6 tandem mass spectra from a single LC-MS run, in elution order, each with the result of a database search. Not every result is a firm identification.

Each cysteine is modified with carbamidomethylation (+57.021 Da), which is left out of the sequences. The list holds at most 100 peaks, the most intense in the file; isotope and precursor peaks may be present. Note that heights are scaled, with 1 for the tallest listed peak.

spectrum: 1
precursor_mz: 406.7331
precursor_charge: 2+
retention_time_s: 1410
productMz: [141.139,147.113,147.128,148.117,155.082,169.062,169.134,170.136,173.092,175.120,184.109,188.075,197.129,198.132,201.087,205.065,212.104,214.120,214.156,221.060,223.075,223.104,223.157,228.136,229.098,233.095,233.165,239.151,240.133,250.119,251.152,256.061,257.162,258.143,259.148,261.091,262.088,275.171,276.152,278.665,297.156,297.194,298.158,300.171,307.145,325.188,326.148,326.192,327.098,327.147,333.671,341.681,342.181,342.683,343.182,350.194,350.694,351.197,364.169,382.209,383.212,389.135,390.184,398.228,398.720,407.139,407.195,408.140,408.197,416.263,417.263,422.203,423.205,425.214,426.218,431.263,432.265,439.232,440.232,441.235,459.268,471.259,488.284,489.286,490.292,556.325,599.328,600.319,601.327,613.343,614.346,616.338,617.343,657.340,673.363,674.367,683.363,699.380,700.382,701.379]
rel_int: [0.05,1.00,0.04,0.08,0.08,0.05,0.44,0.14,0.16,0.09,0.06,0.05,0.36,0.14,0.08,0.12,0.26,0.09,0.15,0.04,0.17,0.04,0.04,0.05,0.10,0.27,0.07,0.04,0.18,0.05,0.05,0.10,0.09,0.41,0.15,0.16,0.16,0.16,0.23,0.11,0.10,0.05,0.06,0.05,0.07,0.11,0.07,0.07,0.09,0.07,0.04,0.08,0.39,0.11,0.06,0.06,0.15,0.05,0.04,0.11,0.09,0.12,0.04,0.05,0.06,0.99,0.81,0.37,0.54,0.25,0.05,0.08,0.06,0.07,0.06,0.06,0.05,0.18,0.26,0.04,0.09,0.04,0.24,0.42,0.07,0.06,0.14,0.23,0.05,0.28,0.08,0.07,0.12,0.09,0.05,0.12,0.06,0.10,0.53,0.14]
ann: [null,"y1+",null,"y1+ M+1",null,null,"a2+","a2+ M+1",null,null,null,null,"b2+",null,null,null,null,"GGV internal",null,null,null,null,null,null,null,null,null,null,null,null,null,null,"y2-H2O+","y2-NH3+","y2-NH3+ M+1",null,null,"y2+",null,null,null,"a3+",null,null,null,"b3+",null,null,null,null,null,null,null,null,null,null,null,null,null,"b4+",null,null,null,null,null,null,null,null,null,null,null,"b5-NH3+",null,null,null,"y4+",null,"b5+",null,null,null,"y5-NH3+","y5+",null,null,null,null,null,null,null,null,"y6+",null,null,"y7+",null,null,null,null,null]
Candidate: (+26.02)-LGQGGVQK (85%)
Bonds covered: 7 of 7 | Protein match: Complement C3 (C3, P01027) | Taxon: Mus musculus | Measured neutral mass: 811.452 Da

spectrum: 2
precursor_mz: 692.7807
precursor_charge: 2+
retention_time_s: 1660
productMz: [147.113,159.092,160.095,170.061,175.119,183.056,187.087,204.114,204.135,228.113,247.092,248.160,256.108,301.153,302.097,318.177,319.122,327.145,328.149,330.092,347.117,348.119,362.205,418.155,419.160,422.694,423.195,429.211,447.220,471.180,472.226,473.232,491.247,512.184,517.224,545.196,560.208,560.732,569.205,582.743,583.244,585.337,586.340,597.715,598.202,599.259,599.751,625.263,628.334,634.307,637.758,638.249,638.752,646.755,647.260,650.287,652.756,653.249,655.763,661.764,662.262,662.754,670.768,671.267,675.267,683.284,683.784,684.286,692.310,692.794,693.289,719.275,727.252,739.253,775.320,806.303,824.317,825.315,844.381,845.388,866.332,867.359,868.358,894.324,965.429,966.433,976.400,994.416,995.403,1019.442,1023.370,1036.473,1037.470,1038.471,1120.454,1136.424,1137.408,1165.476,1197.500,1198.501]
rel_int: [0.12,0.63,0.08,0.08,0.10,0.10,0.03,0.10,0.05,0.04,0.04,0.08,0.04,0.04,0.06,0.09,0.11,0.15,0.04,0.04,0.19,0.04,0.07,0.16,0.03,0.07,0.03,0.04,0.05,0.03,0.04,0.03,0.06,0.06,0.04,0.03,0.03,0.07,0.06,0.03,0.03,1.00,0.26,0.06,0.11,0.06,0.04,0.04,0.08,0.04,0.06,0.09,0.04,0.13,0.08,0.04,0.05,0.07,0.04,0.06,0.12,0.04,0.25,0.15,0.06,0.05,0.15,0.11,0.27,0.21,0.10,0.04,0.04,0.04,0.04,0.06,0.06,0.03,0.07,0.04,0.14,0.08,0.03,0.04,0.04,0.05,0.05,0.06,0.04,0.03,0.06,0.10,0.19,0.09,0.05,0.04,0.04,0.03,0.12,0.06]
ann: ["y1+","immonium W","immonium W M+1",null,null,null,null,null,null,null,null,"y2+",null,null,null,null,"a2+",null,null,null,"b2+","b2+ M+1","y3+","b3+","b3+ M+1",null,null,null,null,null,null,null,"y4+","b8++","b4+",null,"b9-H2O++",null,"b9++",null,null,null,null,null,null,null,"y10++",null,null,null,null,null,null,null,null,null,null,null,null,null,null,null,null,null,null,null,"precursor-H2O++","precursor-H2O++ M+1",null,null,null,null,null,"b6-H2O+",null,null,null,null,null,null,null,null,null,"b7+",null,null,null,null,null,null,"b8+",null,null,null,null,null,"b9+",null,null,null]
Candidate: WCAVSEHENTK + an aluminium ion in place of three protons (+23.958 Da) (site open) (90%)
Measured neutral mass: 1383.547 Da

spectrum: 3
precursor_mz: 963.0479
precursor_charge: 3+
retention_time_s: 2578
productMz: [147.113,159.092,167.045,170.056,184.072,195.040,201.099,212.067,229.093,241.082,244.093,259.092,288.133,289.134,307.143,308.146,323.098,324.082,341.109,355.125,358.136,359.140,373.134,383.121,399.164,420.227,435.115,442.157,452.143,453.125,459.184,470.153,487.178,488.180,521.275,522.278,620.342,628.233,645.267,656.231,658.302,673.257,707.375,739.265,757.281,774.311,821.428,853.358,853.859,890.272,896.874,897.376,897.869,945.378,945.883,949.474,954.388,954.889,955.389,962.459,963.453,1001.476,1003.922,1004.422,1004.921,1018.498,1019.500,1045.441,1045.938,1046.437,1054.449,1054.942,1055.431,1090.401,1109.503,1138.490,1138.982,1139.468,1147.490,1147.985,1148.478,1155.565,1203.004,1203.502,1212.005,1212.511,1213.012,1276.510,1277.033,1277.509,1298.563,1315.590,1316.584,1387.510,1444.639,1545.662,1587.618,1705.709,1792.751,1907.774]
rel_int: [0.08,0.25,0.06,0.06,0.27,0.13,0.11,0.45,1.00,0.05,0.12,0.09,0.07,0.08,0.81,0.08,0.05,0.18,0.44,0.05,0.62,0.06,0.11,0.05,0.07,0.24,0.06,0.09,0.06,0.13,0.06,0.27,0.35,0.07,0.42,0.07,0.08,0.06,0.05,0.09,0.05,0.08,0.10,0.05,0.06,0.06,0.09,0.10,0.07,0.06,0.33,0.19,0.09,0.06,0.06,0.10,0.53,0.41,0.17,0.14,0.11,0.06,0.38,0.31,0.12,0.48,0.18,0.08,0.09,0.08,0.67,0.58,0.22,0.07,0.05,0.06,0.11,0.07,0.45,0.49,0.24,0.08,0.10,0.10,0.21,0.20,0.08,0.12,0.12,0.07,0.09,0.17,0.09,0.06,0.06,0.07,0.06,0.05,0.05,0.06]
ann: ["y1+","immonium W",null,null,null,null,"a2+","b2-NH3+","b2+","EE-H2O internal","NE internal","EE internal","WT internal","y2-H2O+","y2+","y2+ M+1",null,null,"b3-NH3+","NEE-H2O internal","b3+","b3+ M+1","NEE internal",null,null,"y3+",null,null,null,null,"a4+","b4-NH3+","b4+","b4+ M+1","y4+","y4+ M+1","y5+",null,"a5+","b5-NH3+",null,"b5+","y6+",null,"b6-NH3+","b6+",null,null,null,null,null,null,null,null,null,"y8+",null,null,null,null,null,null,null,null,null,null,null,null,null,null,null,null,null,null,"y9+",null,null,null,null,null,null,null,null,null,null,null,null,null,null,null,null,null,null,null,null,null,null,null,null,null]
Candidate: NNEEWTVDSCTECH(+15.99)CQNSVTICK (50%)
Measured neutral mass: 2886.122 Da

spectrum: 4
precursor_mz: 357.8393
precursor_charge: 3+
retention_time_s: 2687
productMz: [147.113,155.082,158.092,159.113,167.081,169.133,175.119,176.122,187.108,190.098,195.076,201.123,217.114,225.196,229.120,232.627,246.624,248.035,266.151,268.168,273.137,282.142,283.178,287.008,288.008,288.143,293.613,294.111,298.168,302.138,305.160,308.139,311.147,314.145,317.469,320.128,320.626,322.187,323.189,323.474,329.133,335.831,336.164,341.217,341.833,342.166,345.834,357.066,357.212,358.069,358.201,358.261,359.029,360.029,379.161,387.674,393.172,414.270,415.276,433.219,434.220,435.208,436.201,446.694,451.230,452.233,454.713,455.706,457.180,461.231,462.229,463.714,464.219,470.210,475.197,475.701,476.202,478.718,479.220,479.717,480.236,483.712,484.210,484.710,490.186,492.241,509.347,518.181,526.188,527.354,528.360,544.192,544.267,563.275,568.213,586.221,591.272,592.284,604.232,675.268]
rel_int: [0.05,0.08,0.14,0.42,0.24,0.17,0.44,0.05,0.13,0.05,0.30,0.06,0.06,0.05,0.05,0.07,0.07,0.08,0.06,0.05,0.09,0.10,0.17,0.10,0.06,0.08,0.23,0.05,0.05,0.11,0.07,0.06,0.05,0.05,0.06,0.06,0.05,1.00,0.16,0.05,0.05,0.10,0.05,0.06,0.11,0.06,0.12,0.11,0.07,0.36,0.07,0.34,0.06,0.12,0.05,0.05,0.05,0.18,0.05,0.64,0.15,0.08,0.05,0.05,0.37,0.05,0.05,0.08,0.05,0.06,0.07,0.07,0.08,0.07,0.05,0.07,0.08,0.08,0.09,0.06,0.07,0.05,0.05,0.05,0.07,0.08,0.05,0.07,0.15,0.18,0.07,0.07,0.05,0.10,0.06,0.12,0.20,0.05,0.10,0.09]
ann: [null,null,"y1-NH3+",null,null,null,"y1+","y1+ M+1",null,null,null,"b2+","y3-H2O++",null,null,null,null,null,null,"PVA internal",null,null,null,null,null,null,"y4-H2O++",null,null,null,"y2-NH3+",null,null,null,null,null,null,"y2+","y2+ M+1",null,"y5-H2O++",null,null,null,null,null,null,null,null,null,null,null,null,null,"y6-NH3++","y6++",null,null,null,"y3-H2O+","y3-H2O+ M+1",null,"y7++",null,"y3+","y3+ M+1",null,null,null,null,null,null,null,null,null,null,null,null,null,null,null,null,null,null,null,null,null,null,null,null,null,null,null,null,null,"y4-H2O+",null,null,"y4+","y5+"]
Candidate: LSPVAEEFR plus an aluminium ion in place of three protons (+23.958 Da), site not determined (90%)
Protein match: Apolipoprotein A-I (Apoa1, Q00623) | Taxon: Mus musculus | Measured neutral mass: 1070.496 Da

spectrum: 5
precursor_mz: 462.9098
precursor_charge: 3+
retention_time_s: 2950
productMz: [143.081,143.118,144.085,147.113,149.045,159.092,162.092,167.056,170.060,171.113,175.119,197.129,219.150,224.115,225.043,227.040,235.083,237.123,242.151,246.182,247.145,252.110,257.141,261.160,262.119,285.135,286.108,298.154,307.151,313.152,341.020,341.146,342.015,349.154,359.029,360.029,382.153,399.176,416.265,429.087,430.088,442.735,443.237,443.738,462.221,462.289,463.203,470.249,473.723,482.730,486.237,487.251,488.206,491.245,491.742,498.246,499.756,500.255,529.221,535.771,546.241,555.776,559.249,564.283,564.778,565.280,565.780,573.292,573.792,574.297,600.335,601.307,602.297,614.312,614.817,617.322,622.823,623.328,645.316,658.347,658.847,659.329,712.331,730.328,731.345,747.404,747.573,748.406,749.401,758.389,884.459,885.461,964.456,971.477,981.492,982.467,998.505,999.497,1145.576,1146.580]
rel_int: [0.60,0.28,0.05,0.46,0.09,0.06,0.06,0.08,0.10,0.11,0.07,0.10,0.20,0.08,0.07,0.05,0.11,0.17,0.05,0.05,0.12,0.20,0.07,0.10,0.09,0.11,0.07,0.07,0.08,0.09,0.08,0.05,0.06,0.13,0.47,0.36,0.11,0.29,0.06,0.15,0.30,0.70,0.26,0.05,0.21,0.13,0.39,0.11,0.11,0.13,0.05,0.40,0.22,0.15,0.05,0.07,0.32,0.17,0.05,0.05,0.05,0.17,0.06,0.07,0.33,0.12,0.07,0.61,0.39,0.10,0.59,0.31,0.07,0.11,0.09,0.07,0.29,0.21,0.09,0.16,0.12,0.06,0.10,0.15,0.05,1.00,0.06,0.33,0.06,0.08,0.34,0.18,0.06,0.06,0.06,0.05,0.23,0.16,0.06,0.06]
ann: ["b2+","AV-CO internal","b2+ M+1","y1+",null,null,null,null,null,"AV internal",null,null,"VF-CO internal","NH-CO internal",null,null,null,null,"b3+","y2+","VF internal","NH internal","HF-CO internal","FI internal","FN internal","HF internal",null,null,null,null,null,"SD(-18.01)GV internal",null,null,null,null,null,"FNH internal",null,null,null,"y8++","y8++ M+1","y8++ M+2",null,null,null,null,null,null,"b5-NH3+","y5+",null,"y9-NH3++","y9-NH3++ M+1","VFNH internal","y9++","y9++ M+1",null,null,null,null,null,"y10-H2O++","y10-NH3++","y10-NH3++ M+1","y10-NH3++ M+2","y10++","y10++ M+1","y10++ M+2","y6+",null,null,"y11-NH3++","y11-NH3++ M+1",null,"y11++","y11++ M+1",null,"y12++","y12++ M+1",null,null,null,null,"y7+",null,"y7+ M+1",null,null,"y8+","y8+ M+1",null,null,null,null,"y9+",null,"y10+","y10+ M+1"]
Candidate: AAVFNHFISD(-18.01)GVK (50%); alternatively AAVFNHFIS(-18.01)DGVK (40%)
Protein match: Complement C3 (C3, P01027) | Taxon: Mus musculus | Measured neutral mass: 1385.708 Da

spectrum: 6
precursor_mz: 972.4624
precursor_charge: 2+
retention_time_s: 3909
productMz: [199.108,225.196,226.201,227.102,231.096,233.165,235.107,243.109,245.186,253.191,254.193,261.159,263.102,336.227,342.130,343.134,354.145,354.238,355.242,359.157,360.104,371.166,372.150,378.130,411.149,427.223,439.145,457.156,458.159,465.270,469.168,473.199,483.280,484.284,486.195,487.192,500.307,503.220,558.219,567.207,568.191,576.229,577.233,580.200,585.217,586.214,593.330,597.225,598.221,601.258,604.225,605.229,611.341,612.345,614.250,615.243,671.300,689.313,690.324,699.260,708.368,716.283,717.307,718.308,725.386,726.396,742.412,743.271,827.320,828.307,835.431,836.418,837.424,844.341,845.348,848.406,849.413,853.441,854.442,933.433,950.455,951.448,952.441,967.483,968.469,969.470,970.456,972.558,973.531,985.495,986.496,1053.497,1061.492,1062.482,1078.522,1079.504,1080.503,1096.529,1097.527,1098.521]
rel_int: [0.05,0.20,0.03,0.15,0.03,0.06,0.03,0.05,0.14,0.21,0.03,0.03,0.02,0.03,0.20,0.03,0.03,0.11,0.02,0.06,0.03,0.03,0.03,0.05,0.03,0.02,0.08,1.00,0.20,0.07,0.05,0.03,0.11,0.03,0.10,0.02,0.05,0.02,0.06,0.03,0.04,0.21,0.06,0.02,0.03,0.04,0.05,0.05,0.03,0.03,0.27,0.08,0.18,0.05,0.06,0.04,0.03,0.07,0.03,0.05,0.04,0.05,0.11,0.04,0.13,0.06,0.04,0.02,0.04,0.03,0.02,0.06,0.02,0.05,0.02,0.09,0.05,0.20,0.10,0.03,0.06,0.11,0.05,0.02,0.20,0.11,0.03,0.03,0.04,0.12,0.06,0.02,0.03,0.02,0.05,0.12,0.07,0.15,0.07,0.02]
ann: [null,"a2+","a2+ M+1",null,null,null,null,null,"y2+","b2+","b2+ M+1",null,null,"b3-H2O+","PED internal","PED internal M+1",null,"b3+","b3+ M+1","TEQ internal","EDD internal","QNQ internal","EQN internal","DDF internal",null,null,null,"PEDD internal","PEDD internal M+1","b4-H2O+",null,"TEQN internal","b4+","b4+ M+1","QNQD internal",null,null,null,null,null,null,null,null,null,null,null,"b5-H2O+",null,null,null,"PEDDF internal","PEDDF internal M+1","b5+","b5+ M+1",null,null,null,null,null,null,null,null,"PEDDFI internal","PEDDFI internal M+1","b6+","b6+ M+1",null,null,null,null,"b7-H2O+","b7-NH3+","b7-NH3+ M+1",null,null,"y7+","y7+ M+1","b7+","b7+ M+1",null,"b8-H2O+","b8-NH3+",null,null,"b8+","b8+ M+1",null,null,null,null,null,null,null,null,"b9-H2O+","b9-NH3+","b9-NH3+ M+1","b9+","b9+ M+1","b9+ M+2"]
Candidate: (+26.02)-ILTEQNQDQPEDDFII (80%)
Measured neutral mass: 1942.910 Da

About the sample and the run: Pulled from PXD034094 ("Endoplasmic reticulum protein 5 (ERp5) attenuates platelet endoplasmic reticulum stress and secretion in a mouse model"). In terms of species, the sample is from Mus musculus. Washed mouse platelets stimulated with thrombin (0.5 U/ml, 5 min); releasate and pellet lysed in SDC, reduced, alkylated, trypsin-digested, StageTip cleanup; nanoLC C18 50 cm, 70 min gradient, Orbitrap DDA top-20 HCD. Experimental condition: genotype: wild type; material: platelet releasate; treatment: thrombin 0.5 U/ml; time: 5 min; sex: male. The digesting enzyme was trypsin. How were the spectra acquired? On Q Exactive HF, using HCD.